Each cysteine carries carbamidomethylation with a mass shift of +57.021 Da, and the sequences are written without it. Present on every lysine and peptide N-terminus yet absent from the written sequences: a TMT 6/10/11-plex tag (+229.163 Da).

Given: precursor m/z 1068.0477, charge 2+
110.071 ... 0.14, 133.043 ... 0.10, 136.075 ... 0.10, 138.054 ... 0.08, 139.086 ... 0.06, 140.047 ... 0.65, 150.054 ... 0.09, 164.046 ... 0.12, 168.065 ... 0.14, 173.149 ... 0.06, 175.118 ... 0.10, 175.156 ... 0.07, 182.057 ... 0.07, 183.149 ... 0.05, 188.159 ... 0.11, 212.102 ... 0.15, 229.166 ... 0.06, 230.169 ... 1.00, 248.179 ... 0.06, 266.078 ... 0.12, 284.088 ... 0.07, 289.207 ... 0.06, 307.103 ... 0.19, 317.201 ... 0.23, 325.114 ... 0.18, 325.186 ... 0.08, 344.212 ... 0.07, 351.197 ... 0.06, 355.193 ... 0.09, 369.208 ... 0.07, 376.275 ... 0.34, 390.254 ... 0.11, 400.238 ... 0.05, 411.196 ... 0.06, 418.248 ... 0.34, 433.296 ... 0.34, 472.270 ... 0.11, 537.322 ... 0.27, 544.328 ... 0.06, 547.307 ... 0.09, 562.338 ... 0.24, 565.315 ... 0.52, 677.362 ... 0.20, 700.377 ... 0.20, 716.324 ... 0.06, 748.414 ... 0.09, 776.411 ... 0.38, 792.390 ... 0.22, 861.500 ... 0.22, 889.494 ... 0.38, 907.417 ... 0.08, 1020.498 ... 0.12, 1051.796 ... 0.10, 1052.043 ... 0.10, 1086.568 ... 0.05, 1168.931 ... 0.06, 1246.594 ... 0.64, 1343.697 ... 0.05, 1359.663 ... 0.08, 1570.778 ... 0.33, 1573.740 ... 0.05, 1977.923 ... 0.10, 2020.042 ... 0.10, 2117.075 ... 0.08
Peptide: STFPNLPELDDDEGK
P(correct): 99%
Elemental formula: C88[13C]8H149N19[15N]2O33 | Calculated monoisotopic mass: 2134.0836 Da | Mass error: -1.3 ppm | Intensity explained: 62% | Backbone bonds with an ion: 12 of 14 | From protein: Uncharacterized protein (NEMVEDRAFT_v1g167354, A7S7E1) | Protein's organism: Nematostella vectensis | Precursor neutral mass: 2134.081 Da | Cleavage: one end was not made by the enzyme | Order taken from the database: P4-N5, P7-E8
Annotated peaks:
230.169 cleaved tag
1246.594 y9
565.315 b3
776.411 b5
889.494 b6
418.248 b2
376.275 y1
433.296 y2
1570.778 y12
537.322 a3
562.338 y3
317.201 b1
861.500 a6
792.390 y5
677.362 y4
212.102 int. PN
1020.498 y7
390.254 a2
748.414 a5
547.307 b3-H2O
325.186 int. PNL
907.417 y6
544.328 y3-H2O
289.207 a1
400.238 b2-H2O
1573.740 b12
1343.697 b10

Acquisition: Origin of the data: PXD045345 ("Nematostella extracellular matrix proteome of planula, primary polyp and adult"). The sample derives from Nematostella vectensis. Sample details: material: decellularized mesoglea (extracellular matrix). Enzyme used for proteolysis: trypsin. For these measurements the instrument was Q Exactive.